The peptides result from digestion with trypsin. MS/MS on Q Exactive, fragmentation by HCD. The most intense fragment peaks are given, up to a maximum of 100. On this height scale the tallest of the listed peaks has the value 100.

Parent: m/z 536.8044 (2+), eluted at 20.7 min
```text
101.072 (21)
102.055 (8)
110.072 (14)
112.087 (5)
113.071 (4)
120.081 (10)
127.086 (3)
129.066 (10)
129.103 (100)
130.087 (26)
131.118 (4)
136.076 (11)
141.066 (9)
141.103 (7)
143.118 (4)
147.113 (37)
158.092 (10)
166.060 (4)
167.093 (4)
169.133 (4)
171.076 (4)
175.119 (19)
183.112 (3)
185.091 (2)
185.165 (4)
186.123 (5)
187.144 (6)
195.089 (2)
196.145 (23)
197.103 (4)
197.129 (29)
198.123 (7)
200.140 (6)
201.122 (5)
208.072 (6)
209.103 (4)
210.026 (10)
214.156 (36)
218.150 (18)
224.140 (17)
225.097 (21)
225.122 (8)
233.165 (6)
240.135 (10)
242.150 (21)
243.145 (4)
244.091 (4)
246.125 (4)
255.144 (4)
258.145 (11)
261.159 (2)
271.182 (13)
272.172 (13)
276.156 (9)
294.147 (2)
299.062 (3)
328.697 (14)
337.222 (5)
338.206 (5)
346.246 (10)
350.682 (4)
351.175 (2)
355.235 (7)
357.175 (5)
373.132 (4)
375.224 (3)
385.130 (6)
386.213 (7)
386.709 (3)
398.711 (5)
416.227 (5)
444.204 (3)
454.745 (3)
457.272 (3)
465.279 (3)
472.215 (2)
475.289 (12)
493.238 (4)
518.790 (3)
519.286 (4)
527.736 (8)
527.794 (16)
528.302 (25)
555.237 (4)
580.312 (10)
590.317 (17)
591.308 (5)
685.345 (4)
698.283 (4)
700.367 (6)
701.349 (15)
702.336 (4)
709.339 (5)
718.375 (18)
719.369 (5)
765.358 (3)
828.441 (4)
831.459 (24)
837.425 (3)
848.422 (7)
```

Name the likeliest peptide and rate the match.
QLLQDEKAK
Match probability: 99%
Alternative assignments: -

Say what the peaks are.
y1 +K (147.11) | y2 +A (218.15) | y3 +K (346.25) | y4 +E (475.29) | y5 +D (590.32) | y6 +Q (718.38) | y7 +L (831.46) | b2 +QL (242.15) | b3 +L (355.24) | y1-H2O (129.10) | y1-NH3 (130.09) | y2-H2O (200.14) | y2-NH3 (201.12) | y6-H2O (700.37) | y6-NH3 (701.35) | y6-H2O^2 (350.68) | y6-NH3^2 (351.18) | b2-H2O (224.14) | b2-NH3 (225.12) | b3-H2O (337.22) | b3-NH3 (338.21) | b4-H2O (465.28) | b5-H2O (580.31) | b8-H2O^2 (454.75) | a1 (101.07) | a2 (214.16) | p-H2O^2 (527.79) | int LQD (357.18) | imm E (102.06)